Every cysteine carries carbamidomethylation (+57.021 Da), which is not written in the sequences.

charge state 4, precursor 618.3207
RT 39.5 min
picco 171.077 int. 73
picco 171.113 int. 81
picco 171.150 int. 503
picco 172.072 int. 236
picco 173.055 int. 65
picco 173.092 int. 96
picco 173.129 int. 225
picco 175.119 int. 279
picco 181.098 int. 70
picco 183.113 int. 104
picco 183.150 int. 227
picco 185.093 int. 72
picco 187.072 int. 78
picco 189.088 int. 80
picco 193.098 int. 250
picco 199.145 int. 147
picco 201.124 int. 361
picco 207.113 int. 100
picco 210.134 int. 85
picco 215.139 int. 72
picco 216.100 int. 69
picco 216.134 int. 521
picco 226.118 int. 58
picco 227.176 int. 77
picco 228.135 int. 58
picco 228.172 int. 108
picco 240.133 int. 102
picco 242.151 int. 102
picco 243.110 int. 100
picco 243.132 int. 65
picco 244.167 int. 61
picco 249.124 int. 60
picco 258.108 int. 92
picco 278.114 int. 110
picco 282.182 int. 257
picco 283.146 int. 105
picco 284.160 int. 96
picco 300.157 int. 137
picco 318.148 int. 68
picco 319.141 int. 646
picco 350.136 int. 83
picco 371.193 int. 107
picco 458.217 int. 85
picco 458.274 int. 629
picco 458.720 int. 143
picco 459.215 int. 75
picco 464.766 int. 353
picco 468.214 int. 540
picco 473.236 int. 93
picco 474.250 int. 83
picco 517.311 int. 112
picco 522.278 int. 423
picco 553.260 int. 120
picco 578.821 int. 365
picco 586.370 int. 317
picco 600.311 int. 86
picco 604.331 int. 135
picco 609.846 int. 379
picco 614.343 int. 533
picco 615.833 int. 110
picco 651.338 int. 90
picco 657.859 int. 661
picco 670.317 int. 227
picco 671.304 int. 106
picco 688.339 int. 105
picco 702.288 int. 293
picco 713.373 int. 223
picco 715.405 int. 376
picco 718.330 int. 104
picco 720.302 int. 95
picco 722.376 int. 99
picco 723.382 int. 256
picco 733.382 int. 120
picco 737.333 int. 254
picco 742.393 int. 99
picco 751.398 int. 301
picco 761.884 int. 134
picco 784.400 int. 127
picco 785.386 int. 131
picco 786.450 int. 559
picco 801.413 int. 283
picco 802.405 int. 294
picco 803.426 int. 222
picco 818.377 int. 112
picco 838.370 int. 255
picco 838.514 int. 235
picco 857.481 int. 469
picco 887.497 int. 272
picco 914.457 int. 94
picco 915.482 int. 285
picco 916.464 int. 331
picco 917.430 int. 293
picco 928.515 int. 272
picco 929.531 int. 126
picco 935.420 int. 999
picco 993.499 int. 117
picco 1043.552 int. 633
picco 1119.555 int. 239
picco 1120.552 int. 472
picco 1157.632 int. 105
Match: SKTVTSFYNQSAIDAAAEKPSVR, confident, 99%
Mods: none
Formula: C107H172N30O37
Error: +1.5 ppm
Share of listed intensity explained: 37%
Bond coverage: 15 of 22
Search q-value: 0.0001
Source protein: Branched-chain alpha-ketoacid dehydrogenase kinase (BCKDK, O14874)
Protein's organism: Homo sapiens
Order not shown by the fragments: S1-K2, T3-S6, N9-Q10, P20-V22
Identified fragments: 175.119 y1, 216.134 b2, 258.108 internal DAA, 284.160 internal PSV, 300.157 b3-NH3, 371.193 internal AIDA, 458.274 y4, 464.766 y9++, 522.278 y10++, 578.821 y11++, 586.370 y5, 604.331 b6, 614.343 y12++, 657.859 y13++, 713.373 y14-NH3++, 715.405 y6, 733.382 b7-H2O, 751.398 b7, 786.450 y7, 857.481 y8, 914.457 b8, 928.515 y9, 1043.552 y10, 1119.555 y21-NH3++

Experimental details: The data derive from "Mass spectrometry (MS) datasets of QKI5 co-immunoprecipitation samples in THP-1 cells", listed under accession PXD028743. The sample originates from Homo sapiens. Sample conditions: strain: THP-1; material: nuclear lysate; treatment: anti-QKI5 immunoprecipitation. Digest: trypsin. Data were collected with HCD fragmentation on Q Exactive.